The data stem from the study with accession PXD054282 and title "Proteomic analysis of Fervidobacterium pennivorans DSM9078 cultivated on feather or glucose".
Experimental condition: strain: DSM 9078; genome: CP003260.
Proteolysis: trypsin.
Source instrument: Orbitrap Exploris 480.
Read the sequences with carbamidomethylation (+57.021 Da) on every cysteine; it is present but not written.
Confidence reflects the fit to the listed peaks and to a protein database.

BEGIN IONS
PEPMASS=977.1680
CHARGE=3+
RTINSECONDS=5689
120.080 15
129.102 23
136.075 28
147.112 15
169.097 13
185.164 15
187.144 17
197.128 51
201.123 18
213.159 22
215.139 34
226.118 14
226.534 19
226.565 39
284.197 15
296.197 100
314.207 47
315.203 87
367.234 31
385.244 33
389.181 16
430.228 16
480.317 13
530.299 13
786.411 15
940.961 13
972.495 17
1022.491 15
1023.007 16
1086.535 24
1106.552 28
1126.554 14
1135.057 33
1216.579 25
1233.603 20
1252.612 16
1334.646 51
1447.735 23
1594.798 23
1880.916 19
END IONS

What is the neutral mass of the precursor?
2928.482 Da, which is the difference m/z − 1.00728 multiplied by 3.

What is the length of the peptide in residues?
26 residues long.

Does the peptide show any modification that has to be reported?
No modification to report.

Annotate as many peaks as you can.
120.080,imm F
129.102,y1-H2O
136.075,imm Y
147.112,y1
169.097,internal PA
185.164,internal VL-CO
187.144,a2
197.128,b2-H2O
201.123,y2-NH3
213.159,internal VL
215.139,b2
226.118,internal GPA
284.197,internal VLA
296.197,b3-H2O
314.207,b3
315.203,y3
385.244,internal TVLA
389.181,internal AYGP
430.228,y4
480.317,b5-H2O
786.411,y7
940.961,y16^2
972.495,y8
1022.491,y17^2
1086.535,y9
1106.552,y19^2
1126.554,y20-NH3^2
1135.057,y20^2
1216.579,y21^2
1233.603,y10
1334.646,y11
1447.735,y12
1594.798,y13
1880.916,y16

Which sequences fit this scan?
ITVLAYGPAYGTQFITFNWNNKDPAK - 0.98

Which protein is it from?
ABC-type dipeptide transport system, periplasmic component (Ferpe_1837, H9UEE5), residues 292 to 317.

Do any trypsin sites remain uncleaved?
Yes; the enzyme missed 1, after K22.

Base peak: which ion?
That's b3-H2O at m/z 296.197, in other words the first 3 residues (ITV), charge 1+ after loss of water.